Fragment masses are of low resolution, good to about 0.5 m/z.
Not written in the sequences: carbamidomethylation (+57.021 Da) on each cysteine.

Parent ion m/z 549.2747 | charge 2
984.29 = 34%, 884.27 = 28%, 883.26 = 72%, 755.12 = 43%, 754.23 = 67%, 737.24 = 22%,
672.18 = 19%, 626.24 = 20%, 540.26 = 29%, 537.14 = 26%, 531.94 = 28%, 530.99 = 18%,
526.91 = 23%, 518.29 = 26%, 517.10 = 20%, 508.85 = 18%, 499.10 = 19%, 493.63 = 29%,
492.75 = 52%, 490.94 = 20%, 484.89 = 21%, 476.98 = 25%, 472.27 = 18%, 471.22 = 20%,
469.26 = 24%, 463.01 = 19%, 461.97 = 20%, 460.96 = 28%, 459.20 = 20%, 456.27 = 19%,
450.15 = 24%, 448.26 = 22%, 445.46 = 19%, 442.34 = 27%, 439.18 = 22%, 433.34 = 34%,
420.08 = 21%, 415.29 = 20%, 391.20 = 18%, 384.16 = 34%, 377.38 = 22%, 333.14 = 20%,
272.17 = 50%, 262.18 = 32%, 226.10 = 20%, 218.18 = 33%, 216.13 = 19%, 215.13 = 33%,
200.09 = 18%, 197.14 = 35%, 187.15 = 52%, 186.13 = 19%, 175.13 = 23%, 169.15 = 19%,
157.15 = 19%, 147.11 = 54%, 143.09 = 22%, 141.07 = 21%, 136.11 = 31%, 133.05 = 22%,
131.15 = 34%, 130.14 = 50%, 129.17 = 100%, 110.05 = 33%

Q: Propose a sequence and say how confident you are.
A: LTEGCSFRK (99%)

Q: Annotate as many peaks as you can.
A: 147.11 = y1; 187.15 = a2; 197.14 = b2-H2O; 215.13 = b2; 442.34 = y7 2+; 450.15 = y3; 492.75 = y8 2+; 537.14 = y4; 540.26 = parent-H2O 2+; 737.24 = y6-NH3; 754.23 = y6; 883.26 = y7; 884.27 = y7 isotope; 984.29 = y8

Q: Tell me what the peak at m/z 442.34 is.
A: Peak m/z 442.34 -> y7 2+: the last 7 residues (EGCSFRK), charge 2+.

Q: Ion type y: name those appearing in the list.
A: y1, y3, y4, y6, y7 and y8.

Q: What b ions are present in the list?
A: b2.